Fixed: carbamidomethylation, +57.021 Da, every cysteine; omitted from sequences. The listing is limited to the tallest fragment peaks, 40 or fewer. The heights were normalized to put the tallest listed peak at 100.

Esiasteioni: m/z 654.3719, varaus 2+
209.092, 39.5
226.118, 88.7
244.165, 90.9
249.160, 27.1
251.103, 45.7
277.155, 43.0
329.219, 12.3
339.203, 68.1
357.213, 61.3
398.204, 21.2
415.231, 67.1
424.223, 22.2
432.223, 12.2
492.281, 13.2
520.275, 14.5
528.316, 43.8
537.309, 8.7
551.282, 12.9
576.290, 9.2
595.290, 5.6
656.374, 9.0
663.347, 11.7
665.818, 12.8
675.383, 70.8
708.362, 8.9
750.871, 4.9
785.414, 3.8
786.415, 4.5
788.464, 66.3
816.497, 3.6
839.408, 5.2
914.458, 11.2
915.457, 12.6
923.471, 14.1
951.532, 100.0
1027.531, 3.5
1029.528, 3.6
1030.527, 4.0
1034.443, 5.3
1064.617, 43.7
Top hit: DKLYLFIGNPK (99%)
Mods: none
Chemical formula: C63H98N14O16
Theoretical neutral mass: 1306.7285 Da
Precursor error: +0.6 ppm
Intensity explained: 79%
Protein match: Complement C3 (LOC106569365, A0A1S3LZ12)
Residues: 1589-1599
Order taken from the database: D1-K2, G8-N9, P10-K11
Fragment ions:
* 226.118 = b2-H2O
* 244.165 = y2
* 249.160 = internal-LY-CO
* 277.155 = internal-LY
* 329.219 = a3
* 339.203 = b3-H2O
* 357.213 = b3
* 398.204 = y4-NH3
* 415.231 = y4
* 424.223 = internal-YLF
* 432.223 = internal-FIGN
* 492.281 = a4
* 520.275 = b4
* 528.316 = y5
* 537.309 = internal-LYLF
* 675.383 = y6
* 788.464 = y7
* 951.532 = y8
* 1064.617 = y9

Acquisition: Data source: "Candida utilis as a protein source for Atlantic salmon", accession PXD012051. Sample origin: Salmo salar. Conditions of this sample: material: blood plasma. Proteolytic enzyme: trypsin. Tandem mass spectra were obtained on Q Exactive.